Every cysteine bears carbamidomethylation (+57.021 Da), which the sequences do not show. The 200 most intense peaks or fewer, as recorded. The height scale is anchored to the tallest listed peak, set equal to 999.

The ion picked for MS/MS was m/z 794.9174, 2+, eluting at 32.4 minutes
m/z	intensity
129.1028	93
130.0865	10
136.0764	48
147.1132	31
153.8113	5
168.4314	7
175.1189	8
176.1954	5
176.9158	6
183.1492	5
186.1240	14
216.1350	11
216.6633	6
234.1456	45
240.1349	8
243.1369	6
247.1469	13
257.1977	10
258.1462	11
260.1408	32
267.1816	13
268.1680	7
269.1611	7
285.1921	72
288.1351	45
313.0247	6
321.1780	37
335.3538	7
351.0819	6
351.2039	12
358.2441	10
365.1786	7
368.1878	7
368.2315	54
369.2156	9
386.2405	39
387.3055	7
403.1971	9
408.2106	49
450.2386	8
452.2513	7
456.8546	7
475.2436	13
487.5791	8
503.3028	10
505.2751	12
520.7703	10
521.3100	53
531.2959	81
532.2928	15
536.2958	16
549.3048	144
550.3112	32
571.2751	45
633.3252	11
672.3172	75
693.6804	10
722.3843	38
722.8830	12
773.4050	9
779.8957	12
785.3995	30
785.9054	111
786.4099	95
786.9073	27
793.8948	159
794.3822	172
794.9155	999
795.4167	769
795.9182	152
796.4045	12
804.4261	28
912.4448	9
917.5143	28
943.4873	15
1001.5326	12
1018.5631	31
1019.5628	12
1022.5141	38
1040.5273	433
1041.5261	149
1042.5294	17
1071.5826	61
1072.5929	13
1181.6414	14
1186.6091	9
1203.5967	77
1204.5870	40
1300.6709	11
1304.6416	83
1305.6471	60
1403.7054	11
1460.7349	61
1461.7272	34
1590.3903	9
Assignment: KGVTYPSALTYSSSK
Confidence: 99%
Monoisotopic mass: 1587.8144 Da
Precursor mass error: +3.7 ppm
Protein's organism: Homo sapiens
Assigned peaks:
129.1028 y1-H2O
130.0865 y1-NH3
136.0764 Imm-Y
147.1132 y1
186.1240 b2
216.1350 y2-H2O
234.1456 y2
240.1349 internal GVT-H2O
257.1977 a3
258.1462 internal GVT
267.1816 b3-H2O
268.1680 b3-NH3
285.1921 b3
321.1780 y3
358.2441 a4
368.2315 b4-H2O
369.2156 b4-NH3
386.2405 b4
408.2106 y4
520.7703 y10++
521.3100 a5
531.2959 b5-H2O
549.3048 b5
550.3112 b5 M+1
571.2751 y5
633.3252 internal PSALTY
672.3172 y6
785.3995 y7
785.9054 parent-H2O++
786.4099 parent-H2O++ M+1
786.9073 parent-H2O++ M+2
794.9155 parent++
795.4167 parent++ M+1
795.9182 parent++ M+2
804.4261 b8
917.5143 b9
943.4873 y9
1001.5326 b10-NH3
1018.5631 b10
1019.5628 b10 M+1
1022.5141 y10-H2O
1040.5273 y10
1041.5261 y10 M+1
1042.5294 y10 M+2
1203.5967 y11
1304.6416 y12
1305.6471 y12 M+1
1403.7054 y13
1460.7349 y14
1461.7272 y14 M+1

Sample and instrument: Organism(s): Homo sapiens. Cleaved with trypsin. Fragmentation by HCD.